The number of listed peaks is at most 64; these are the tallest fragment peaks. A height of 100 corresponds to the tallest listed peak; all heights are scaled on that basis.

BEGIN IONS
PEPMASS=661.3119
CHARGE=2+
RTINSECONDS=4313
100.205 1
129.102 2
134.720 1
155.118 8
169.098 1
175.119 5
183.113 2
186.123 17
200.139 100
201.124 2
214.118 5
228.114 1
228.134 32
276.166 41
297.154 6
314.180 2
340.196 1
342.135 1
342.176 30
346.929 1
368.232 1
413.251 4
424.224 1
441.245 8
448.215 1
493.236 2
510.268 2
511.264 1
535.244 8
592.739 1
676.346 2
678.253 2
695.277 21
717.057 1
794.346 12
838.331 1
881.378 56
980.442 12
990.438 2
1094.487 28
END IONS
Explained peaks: 200.139 (a2), 881.378 (y8), 276.166 (y2), 228.134 (b2), 342.176 (b3), 1094.487 (y10), 695.277 (y6), 186.123 (int(NV-CO)), 980.442 (y9), 794.346 (y7), 441.245 (b4), 535.244 (y5), 214.118 (int(NV)), 175.119 (y1), 413.251 (a4), 678.253 (y6-NH3), 314.180 (a3), 510.268 (b5-H2O), 448.215 (y4)
Match: [Carbamidomethyl]-GLNVSVC[Carbamidomethyl]SGDTR
Match probability: 65%
Alternatives: nothing close

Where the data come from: The peptides result from digestion with trypsin.